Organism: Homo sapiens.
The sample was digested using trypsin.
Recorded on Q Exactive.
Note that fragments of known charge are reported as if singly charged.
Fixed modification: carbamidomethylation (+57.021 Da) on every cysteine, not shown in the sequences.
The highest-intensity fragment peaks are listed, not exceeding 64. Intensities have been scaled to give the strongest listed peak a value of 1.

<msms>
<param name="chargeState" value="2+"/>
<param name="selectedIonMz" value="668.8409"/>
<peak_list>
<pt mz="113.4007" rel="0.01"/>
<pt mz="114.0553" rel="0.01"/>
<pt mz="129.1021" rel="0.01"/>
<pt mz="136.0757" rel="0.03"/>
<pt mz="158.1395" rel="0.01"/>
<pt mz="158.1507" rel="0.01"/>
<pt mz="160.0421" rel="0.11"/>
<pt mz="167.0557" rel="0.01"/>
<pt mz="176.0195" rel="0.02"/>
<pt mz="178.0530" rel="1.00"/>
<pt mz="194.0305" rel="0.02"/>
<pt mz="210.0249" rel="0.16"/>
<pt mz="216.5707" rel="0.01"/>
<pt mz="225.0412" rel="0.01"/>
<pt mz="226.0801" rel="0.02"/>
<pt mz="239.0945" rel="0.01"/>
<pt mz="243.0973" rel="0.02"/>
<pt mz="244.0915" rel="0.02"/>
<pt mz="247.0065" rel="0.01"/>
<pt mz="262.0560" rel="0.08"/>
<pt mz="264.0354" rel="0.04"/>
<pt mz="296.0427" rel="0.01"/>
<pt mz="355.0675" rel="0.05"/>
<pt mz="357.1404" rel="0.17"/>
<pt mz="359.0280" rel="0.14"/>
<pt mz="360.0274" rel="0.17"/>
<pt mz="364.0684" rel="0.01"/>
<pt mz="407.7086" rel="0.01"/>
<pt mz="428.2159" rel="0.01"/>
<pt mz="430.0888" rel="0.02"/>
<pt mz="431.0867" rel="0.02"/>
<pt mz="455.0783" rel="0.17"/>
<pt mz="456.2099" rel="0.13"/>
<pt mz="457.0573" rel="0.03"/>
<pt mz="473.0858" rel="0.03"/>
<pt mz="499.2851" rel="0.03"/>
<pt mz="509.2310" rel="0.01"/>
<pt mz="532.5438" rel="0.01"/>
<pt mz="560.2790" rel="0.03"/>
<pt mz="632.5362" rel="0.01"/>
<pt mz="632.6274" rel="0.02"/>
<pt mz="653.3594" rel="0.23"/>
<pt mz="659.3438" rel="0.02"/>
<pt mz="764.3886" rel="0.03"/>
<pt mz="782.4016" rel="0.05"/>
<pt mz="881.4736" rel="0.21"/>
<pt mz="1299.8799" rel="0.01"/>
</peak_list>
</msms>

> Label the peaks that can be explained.
y5 (499.29), y7 (653.36), y8 (782.40), y9 (881.47), b1 (114.06), b2 (243.10), b3 (357.14), b4 (456.21), y1-H2O (129.10), y8-H2O (764.39), a4 (428.22)

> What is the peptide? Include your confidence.
[Acetyl]-AENVVEPGPPSAK [high]